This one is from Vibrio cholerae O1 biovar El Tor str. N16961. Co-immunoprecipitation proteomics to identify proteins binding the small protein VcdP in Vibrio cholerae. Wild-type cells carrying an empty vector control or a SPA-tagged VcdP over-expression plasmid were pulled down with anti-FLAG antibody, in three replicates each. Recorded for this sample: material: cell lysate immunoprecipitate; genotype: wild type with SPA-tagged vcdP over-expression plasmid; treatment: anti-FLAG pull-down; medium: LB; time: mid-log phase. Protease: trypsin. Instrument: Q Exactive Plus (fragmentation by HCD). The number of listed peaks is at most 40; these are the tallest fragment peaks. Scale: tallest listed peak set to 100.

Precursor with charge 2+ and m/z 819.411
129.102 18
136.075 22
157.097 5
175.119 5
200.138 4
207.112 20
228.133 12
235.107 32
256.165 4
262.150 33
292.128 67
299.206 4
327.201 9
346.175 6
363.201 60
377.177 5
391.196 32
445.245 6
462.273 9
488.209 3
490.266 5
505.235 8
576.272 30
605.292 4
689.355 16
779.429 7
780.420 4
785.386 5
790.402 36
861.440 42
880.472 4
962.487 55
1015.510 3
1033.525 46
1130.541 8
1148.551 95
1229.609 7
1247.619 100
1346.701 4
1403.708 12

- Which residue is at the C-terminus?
  R, arginine.

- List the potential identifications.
  1. YAGVVDATATIAQDSR: secure

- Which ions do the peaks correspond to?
  y1 175.119, y2 262.150, y3 377.177, y4 505.235, y5 576.272, y6 689.355, y7 790.402, y8 861.440, y9 962.487, y10 1033.525, y11 1148.551, y12 1247.619, y14 1403.708, b2 235.107, b3 292.128, b4 391.196, b5 490.266, b6 605.292, y4-NH3 488.209, y10-H2O 1015.510, y11-H2O 1130.541, y12-H2O 1229.609, a2 207.112, a4 363.201, a5 462.273, internal GV-CO 129.102, internal GV 157.097, internal AGV 228.133, internal GVV 256.165, internal AGVV 327.201, Y immonium 136.075

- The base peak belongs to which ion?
  The identity of the m/z 1247.619 peak is y12: the last 12 residues (VDATATIAQDSR), charge 1+.

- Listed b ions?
  b2, b3, b4, b5 and b6.

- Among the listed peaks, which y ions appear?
  y1, y2, y3, y4, y5, y6, y7, y8, y9, y10, y11, y12 and y14.